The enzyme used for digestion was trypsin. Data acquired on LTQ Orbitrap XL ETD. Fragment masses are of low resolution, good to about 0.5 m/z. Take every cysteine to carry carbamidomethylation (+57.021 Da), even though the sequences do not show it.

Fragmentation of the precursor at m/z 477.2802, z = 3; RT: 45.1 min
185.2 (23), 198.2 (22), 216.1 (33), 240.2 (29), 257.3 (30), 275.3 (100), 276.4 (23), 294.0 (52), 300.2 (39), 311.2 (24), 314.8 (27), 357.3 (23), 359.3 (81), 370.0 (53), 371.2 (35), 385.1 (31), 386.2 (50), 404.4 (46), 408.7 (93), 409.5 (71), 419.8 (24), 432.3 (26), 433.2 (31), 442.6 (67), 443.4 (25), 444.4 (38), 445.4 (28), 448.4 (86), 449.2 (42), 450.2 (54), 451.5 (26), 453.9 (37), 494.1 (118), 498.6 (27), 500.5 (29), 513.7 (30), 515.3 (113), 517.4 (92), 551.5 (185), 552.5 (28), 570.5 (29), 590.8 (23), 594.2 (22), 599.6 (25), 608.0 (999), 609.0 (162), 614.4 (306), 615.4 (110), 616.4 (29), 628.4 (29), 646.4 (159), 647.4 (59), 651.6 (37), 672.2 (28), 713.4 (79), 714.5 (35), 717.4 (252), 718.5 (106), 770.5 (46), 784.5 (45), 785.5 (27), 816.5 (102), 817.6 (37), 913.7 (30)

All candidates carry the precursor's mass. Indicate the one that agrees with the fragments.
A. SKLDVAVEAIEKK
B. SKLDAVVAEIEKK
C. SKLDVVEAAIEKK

B fits best. Number of matched b and y ions: 18 for A, 21 for B and 12 for C.

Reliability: very strong
Fragment matches:
mz,ion
275.3,y2 +KK
404.4,y3 +E
517.4,y4 +I
646.4,y5 +E
717.4,y6 +A
359.3,y6^2+
816.5,y7 +V
408.7,y7^2+
494.1,y9^2+ +AV
551.5,y10^2+ +D
608.0,y11^2+ +L
216.1,b2 +SK
444.4,b4 +LD
515.3,b5 +A
614.4,b6 +V
713.4,b7 +V
357.3,b7^2+
784.5,b8 +A
257.3,y2-18
628.4,y5-18
198.2,b2-18
311.2,b3-18
448.4,b9-18^2+ or y12^3+
615.4,b6 isotope
647.4,y5 isotope
714.5,b7 isotope
718.5,y6 isotope
785.5,b8 isotope
817.6,y7 isotope